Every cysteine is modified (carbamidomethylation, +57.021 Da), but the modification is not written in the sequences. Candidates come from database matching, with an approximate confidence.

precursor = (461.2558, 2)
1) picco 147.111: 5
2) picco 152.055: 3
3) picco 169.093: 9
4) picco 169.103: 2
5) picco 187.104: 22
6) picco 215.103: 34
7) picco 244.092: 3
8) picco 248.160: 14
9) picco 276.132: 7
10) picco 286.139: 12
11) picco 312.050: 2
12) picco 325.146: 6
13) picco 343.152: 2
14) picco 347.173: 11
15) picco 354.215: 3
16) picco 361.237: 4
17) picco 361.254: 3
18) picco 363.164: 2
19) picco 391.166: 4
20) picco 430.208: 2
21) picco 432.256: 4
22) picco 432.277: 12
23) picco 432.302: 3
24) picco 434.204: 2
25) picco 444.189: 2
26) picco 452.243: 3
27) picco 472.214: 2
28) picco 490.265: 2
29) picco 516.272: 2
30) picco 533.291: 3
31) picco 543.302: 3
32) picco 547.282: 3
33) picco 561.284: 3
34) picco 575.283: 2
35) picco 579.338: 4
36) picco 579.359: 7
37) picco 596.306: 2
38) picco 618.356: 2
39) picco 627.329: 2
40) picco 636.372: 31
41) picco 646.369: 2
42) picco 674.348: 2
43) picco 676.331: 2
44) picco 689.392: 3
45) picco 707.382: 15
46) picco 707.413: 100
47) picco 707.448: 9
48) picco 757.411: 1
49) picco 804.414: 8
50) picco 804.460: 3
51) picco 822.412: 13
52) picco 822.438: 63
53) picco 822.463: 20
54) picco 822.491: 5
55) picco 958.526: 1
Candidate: VDAGFAITK, firm
Modifications: none
Mass error: +0.3 ppm
Share of listed intensity explained: 70%
Protein's organism: Escherichia coli
Measured neutral mass: 920.497 Da
Ions assigned:
1) picco 147.111: 5 (y1)
2) picco 152.055: 3 (n/a)
3) picco 169.093: 9 (n/a)
4) picco 169.103: 2 (n/a)
5) picco 187.104: 22 (a2)
6) picco 215.103: 34 (b2)
7) picco 244.092: 3 (internal DAG)
8) picco 248.160: 14 (y2)
9) picco 276.132: 7 (n/a)
10) picco 286.139: 12 (b3)
11) picco 312.050: 2 (n/a)
12) picco 325.146: 6 (b4-H2O)
13) picco 343.152: 2 (n/a)
14) picco 347.173: 11 (internal AGFA)
15) picco 354.215: 3 (y7²⁺)
16) picco 361.237: 4 (n/a)
17) picco 361.254: 3 (n/a)
18) picco 363.164: 2 (n/a)
19) picco 391.166: 4 (n/a)
20) picco 430.208: 2 (n/a)
21) picco 432.256: 4 (n/a)
22) picco 432.277: 12 (y4)
23) picco 432.302: 3 (n/a)
24) picco 434.204: 2 (n/a)
25) picco 444.189: 2 (n/a)
26) picco 452.243: 3 (parent-H2O²⁺)
27) picco 472.214: 2 (b5-H2O)
28) picco 490.265: 2 (n/a)
29) picco 516.272: 2 (n/a)
30) picco 533.291: 3 (n/a)
31) picco 543.302: 3 (n/a)
32) picco 547.282: 3 (n/a)
33) picco 561.284: 3 (n/a)
34) picco 575.283: 2 (n/a)
35) picco 579.338: 4 (n/a)
36) picco 579.359: 7 (y5)
37) picco 596.306: 2 (n/a)
38) picco 618.356: 2 (y6-H2O)
39) picco 627.329: 2 (n/a)
40) picco 636.372: 31 (y6)
41) picco 646.369: 2 (n/a)
42) picco 674.348: 2 (b7)
43) picco 676.331: 2 (n/a)
44) picco 689.392: 3 (y7-H2O)
45) picco 707.382: 15 (n/a)
46) picco 707.413: 100 (y7)
47) picco 707.448: 9 (n/a)
48) picco 757.411: 1 (n/a)
49) picco 804.414: 8 (y8-H2O)
50) picco 804.460: 3 (n/a)
51) picco 822.412: 13 (n/a)
52) picco 822.438: 63 (y8)
53) picco 822.463: 20 (n/a)
54) picco 822.491: 5 (n/a)
55) picco 958.526: 1 (n/a)

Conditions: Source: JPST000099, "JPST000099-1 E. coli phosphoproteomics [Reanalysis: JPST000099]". The sample was prepared from Escherichia coli. Sample details: extract: phosphopeptide enrichment. The digest was prepared with trypsin. The mass spectrometer used for acquisition was TripleTOF 5600.